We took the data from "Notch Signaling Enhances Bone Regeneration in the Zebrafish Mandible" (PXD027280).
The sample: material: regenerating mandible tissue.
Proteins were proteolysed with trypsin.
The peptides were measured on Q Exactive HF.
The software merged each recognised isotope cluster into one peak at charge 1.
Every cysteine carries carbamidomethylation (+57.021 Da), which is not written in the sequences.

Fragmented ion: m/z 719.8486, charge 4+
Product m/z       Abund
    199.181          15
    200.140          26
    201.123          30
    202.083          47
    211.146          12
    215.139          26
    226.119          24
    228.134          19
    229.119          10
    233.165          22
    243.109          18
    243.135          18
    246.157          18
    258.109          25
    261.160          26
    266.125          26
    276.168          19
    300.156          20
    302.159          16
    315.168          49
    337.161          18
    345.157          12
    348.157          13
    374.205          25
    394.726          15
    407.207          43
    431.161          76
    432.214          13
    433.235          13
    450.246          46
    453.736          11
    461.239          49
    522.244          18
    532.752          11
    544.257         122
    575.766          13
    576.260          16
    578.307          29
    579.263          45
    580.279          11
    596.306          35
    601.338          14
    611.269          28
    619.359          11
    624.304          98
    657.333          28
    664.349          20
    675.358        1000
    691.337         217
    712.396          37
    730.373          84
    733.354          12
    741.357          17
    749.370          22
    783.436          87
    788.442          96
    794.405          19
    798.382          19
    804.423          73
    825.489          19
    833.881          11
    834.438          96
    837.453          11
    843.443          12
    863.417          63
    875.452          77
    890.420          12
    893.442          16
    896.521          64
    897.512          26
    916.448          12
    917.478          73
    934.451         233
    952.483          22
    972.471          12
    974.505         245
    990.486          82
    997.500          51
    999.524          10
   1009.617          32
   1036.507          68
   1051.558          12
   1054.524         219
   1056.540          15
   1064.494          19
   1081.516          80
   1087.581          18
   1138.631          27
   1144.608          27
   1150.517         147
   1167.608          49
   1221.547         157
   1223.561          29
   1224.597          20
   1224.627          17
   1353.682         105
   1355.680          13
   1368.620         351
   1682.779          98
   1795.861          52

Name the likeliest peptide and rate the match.
GAHAGQGLGNAFLSNIFACDAIFHMTR
Probability: 0.99

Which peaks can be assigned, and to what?
1368.620 y11
934.451 b11
691.337 y5
1221.547 y10
1150.517 y9
544.257 y4
1682.779 y14
990.486 y8
1081.516 b12
875.452 y7
804.423 y6
863.417 b10
1795.861 y15
315.168 int LSN
579.263 b7
407.207 y3
611.269 y10 2+
266.125 b3
749.370 b9
300.156 int DAI
228.134 int GLG
1064.494 y18 2+
798.382 y13 2+
276.168 y2
522.244 b6
337.161 b4
243.109 int GQG
741.357 y12 2+
432.214 b10 2+
575.766 y9 2+
972.471 y8-H2O
916.448 b11-H2O
532.752 b12-NH3 2+

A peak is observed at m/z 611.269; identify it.
What appears at m/z 611.269 is y10 2+, namely the last 10 residues (ACDAIFHMTR), charge 2+.